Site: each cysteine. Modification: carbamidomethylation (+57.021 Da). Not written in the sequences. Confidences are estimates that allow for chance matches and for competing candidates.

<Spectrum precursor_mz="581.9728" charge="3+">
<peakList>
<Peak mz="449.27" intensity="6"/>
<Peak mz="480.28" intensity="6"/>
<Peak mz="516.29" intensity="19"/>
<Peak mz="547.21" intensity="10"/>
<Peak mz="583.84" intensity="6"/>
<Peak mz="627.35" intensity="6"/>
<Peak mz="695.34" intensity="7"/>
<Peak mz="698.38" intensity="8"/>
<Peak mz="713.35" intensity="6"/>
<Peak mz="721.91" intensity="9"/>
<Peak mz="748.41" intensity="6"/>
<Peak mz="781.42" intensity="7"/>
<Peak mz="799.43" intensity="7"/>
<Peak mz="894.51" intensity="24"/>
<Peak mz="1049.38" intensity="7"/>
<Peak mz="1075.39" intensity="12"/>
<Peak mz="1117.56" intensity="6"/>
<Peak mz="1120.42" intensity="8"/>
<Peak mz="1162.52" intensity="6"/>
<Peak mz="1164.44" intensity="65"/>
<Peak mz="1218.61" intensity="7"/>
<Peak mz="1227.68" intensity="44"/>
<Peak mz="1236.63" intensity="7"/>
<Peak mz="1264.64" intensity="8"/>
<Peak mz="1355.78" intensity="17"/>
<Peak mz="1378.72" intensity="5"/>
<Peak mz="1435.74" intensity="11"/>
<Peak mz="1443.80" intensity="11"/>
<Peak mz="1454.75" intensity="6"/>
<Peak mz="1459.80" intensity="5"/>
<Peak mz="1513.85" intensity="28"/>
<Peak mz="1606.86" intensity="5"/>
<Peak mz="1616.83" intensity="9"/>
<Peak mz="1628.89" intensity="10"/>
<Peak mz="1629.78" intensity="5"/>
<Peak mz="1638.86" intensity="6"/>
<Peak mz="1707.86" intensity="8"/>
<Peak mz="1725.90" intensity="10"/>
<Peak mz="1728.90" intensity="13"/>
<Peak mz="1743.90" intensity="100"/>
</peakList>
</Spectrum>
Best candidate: DDASKPVHLT[Dehydrated]AFLGYK (moderate)
Identified fragments: y4 480.28, y9++ 516.29, y5 627.35, b7-H2O 695.34, y6 698.38, b7 713.35, y13++ 721.91, y14-H2O++ 748.41, y7 781.42, y8 894.51, b11 1117.56, y11 1227.68, a12 1236.63, b12 1264.64, y12 1355.78, y14 1513.85, y15 1628.89, p 1743.90

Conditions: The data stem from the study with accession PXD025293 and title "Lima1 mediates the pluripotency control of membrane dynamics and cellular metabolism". The sample is from Mus musculus. The sample: treatment: proximity-dependent biotinylation of Lima1 interactors; extract: anti-biotin antibody enrichment of biotinylated peptides. Proteins were subjected to digestion with trypsin. Instrument used: timsTOF Pro. The software merged each recognised isotope cluster into one peak at charge 1.